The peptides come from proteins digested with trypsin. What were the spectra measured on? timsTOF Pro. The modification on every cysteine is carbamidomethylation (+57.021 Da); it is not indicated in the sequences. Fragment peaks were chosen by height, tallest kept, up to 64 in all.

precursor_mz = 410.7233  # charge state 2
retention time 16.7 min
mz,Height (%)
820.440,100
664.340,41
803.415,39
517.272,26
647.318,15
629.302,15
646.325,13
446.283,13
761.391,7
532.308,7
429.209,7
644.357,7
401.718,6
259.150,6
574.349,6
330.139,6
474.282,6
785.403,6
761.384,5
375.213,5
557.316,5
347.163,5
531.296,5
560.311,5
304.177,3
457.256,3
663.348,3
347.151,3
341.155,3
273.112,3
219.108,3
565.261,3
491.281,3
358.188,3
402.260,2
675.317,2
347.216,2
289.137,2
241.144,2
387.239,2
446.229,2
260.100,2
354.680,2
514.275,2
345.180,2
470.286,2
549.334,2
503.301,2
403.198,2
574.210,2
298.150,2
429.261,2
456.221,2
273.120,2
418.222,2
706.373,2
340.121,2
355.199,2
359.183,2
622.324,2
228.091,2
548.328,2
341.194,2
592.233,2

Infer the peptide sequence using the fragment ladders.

At charge 2+, a precursor m/z of 410.7233 gives a neutral mass of 819.432 Da.

y ions: C-terminus first, starting mass water plus a proton (19.018):
y ion 347.163: +328.145 = a gap that this step does not resolve
y ion 446.229: +99.066 = V
y ion 517.272: +71.043 = A
y ion 664.340: +147.068 = F
Spacing between the final y ion and MH+: 156.10 = R

Reading from the N-terminal end, the b series starts at a proton (1.007):
b2 304.177: +303.170 = tentatively F + R, order unknown
b3 375.213: +71.036 = A
b4 474.282: +99.069 = V
b5 531.296: +57.014 = G
b6 646.325: +115.029 = D
From the end of the b ladder to the whole peptide (MH+, less water): 156.10 = R

The spectrum is assigned to RFAVGDR, calculated mass 819.435 Da.

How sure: 99%
Interpreted peaks: [(273.120, "y_2-NH3"), (304.177, "b_2"), (330.139, "y_3-NH3"), (347.163, "y_3"), (347.216, "a_3"), (358.188, "b_3-NH3"), (375.213, "b_3"), (401.718, "precursor-H2O^2+"), (429.209, "y_4-NH3"), (446.229, "y_4"), (446.283, "a_4"), (457.256, "b_4-NH3"), (474.282, "b_4"), (514.275, "b_5-NH3"), (517.272, "y_5"), (531.296, "b_5"), (629.302, "b_6-NH3"), (646.325, "b_6"), (647.318, "y_6-NH3"), (664.340, "y_6"), (820.440, "precursor")]